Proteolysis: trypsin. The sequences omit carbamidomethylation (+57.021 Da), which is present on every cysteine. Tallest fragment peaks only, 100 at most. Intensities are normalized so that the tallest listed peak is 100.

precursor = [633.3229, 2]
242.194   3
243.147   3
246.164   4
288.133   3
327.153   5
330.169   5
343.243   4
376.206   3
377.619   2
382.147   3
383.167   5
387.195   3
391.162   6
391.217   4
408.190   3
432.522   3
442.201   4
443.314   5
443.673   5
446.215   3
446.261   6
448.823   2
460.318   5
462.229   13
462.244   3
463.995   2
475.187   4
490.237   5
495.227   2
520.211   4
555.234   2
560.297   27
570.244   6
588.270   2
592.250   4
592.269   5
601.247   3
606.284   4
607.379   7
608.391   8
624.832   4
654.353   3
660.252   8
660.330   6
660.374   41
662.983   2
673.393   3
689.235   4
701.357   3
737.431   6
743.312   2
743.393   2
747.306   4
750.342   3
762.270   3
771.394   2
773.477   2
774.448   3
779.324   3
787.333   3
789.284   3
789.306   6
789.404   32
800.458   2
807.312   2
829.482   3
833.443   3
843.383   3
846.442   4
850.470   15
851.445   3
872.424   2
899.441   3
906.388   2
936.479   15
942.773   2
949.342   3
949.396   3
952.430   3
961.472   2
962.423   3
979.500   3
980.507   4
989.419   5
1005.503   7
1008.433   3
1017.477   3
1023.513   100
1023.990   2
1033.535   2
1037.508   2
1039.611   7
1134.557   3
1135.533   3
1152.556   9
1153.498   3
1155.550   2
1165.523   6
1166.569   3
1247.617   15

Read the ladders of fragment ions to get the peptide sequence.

Precursor neutral mass is 1264.631 Da (m/z 633.3229, charge state 2+).

y ions in order from the C-terminus, measured from water plus a proton (19.018):
y? 462.229: +443.211 = a gap of unknown composition
y? 660.374: +198.145 = perhaps V + V
y? 789.404: +129.030 = E
y? 936.479: +147.075 = F
y? 1023.513: +87.034 = S
y? 1152.556: +129.043 = E
Gap between the last y ion and the whole peptide (MH+): 113.08 = L/I

b series from the N-terminal end, starting value H+ (1.007):
b? 330.169: +329.162 = a gap of unknown composition
b? 606.284: +276.115 = possibly E + F

Reading, N- to C-terminus: LESFE{198.145}{443.211} (unresolved stretches are given as masses). Mass does not tell L from I, so L stands for either.

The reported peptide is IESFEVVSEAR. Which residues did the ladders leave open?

198.145 Da is VV, whose residues add up to 198.137.
443.211 Da is SEAR, whose residues add up to 443.213.
Peptide mass: 1264.630 Da (calculated).

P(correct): 0.99
Annotated peaks:
462.23	y4
660.37	y6
789.40	y7
936.48	y8
1023.51	y9
1152.56	y10
330.17	b3
606.28	b5
771.39	y7-H2O
1005.50	y9-H2O
1134.56	y10-H2O
1135.53	y10-NH3
588.27	b5-H2O